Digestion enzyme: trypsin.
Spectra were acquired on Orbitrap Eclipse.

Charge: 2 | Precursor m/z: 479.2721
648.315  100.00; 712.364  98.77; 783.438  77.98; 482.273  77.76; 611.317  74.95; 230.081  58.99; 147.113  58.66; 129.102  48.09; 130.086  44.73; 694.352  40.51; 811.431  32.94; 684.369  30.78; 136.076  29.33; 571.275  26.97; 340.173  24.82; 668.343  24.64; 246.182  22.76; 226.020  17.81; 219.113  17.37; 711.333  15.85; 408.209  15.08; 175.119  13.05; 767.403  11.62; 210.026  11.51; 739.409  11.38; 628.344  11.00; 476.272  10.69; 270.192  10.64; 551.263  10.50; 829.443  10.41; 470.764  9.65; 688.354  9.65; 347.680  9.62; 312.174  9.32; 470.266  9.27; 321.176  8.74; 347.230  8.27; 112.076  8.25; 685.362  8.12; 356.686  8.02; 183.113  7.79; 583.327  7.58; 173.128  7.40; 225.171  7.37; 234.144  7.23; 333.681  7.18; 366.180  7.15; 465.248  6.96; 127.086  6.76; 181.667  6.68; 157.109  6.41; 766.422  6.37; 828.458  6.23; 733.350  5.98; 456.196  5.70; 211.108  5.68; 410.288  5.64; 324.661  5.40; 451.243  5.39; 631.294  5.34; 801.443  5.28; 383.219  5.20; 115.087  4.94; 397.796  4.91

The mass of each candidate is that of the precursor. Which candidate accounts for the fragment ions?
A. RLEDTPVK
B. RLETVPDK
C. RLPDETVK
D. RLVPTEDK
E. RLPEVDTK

Option C, RLPDETVK. b and y ions matched: 8 for A, 5 for B, 12 for C, 5 for D and 5 for E.

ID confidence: near certain, 99%
Identified fragments: 129.102: y1-H2O | 130.086: y1-NH3 | 147.113: y1 | 246.182: y2 | 270.192: b2 | 347.230: y3 | 347.680: b6-H2O++ | 356.686: b6++ | 465.248: b4-NH3 | 470.266: prec-H2O++ | 470.764: prec-NH3++ | 476.272: y4 | 482.273: b4 | 611.317: b5 | 684.369: a6 | 688.354: y6 | 694.352: b6-H2O | 712.364: b6 | 783.438: a7 | 801.443: y7 | 811.431: b7